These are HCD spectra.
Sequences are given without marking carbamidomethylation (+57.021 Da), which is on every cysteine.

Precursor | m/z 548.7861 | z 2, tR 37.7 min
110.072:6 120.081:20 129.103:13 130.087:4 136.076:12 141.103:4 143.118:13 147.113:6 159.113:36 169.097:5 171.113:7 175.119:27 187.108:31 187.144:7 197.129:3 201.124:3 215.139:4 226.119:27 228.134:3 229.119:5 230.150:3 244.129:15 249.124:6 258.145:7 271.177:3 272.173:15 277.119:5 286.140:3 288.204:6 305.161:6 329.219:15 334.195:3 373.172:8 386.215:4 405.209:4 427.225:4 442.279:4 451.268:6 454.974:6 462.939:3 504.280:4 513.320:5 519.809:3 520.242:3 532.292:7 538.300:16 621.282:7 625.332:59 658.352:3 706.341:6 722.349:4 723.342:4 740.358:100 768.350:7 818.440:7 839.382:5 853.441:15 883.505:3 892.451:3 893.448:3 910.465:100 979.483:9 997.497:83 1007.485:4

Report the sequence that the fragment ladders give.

The precursor is at m/z 548.7861, its charge is 2+, and its neutral mass is 1095.558 Da.

y series | from C-terminus | start H2O + H+ (19.018):
y1 175.119: +156.101 = R
y2 288.204: +113.085 = L/I
y3 451.268: +163.064 = Y
y4 538.300: +87.032 = S
y5 625.332: +87.032 = S
y6 740.358: +115.026 = D
y7 853.441: +113.083 = L/I
y8 910.465: +57.024 = G
y9 997.497: +87.032 = S
What remains between the final y ion and the whole peptide (MH+)? 99.07 = V

Beginning at a proton (1.007), read the b ions from the N-terminus:
b2 187.108: +186.101 = a gap that could be S + V
b3 244.129: +57.021 = G

Matched peptide: VSGLDSSYLR. Calculated mass: 1095.556 Da. The mass differences alone cannot distinguish L from I.

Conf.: confident
What each peak is:
175.119,y1
288.204,y2
451.268,y3
538.300,y4
625.332,y5
740.358,y6
853.441,y7
427.225,y7(2+)
910.465,y8
997.497,y9
187.108,b2
244.129,b3
271.177,y2-NH3
722.349,y6-H2O
892.451,y8-H2O
979.483,y9-H2O
169.097,b2-H2O
226.119,b3-H2O
159.113,a2
143.118,internal GL-CO
171.113,internal GL
201.124,internal LD-CO
229.119,internal LD
258.145,internal SGL
286.140,internal GLD
373.172,internal SGLD
136.076,immonium Y